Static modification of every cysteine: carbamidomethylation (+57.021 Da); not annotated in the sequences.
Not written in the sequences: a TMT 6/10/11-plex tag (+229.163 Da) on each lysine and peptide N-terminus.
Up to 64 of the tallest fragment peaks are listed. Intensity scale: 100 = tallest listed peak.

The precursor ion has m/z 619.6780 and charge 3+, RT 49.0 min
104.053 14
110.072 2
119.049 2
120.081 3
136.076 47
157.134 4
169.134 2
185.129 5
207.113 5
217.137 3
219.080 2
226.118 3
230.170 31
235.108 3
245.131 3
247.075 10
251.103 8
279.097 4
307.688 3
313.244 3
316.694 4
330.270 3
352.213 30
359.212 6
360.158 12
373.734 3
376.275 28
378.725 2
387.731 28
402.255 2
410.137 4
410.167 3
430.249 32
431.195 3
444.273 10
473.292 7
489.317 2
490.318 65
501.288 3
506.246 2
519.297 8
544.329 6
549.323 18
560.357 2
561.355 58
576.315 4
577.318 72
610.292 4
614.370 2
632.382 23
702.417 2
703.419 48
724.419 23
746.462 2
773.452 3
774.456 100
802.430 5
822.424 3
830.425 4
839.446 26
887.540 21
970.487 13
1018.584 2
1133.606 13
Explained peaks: {"376.275": "y1", "490.318": "y2", "561.355": "y3", "724.419": "y4", "839.446": "y5", "970.487": "y6", "519.297": "b3", "632.382": "b4", "703.419": "b5", "774.456": "b6", "887.540": "b7", "1018.584": "b8", "1133.606": "b9", "473.292": "y2-NH3", "544.329": "y3-NH3", "822.424": "y5-NH3", "501.288": "b3-H2O", "614.370": "b4-H2O", "746.462": "a6", "157.134": "int LA-CO", "185.129": "int LA", "207.113": "int YA-CO", "217.137": "int IM-CO", "219.080": "int MD-CO", "235.108": "int YA", "245.131": "int IM", "247.075": "int MD", "251.103": "int DY-CO", "279.097": "int DY", "360.158": "int IMD", "410.137": "int MDY", "431.195": "int AIMD", "104.053": "M immonium", "136.076": "Y immonium", "230.170": "intact tag"}
Possible sequences:
#1 STTLAAIMDYANK (99%)
Modified residues: only the fixed ones
Formula: C76[13C]8H139N17[15N]2O25S
Calculated mass: 1856.0119 Da
Precursor error: +0.1 ppm
Explained intensity: 70%
Protein: Type IV pili twitching motility protein PilT (DQK91_14975, A0A6P1ZDP4)
Taxon: Oceanidesulfovibrio marinus

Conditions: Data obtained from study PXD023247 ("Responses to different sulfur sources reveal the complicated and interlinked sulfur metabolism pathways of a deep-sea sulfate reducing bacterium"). The sample under study is from Oceanidesulfovibrio marinus. Conditions of this sample: run type: fraction series; strain: CS1; material: cells. Protease: trypsin. Recorded with HCD fragmentation (instrument: Q Exactive Plus).